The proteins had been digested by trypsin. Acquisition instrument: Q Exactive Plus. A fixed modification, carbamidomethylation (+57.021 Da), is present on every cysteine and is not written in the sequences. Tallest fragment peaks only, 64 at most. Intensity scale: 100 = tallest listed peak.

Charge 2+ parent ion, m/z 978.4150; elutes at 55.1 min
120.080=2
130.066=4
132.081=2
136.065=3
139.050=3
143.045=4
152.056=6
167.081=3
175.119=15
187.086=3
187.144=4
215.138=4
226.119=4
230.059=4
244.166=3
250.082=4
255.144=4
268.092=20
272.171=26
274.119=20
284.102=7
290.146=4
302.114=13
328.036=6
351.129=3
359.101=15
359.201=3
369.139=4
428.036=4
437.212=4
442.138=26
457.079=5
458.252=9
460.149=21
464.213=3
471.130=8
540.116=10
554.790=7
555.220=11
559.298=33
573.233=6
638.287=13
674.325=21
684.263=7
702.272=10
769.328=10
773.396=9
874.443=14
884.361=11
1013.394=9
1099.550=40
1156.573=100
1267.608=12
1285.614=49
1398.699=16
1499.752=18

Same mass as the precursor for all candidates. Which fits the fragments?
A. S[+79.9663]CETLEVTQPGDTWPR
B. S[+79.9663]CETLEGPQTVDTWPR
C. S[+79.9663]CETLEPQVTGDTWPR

S[+79.9663]CETLEGPQTVDTWPR (B).

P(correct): 99%
Ion assignments: {"y1": 175.119, "y2": 272.171, "y3": 458.252, "y4": 559.298, "y5": 674.325, "y6": 773.396, "y7": 874.443, "y9": 1099.550, "y10": 1156.573, "y11": 1285.614, "y12": 1398.699, "y13": 1499.752, "b2": 328.036, "b3": 457.079, "y2-NH3": 255.144, "y11-H2O": 1267.608, "b2-H3PO4": 230.059, "b3-H3PO4": 359.101, "b4-H3PO4": 460.149, "b4-H2O": 540.116, "b5-H3PO4": 573.233, "b6-H3PO4": 702.272, "TL-CO internal": 187.144, "TL internal": 215.138, "PQ internal": 226.119}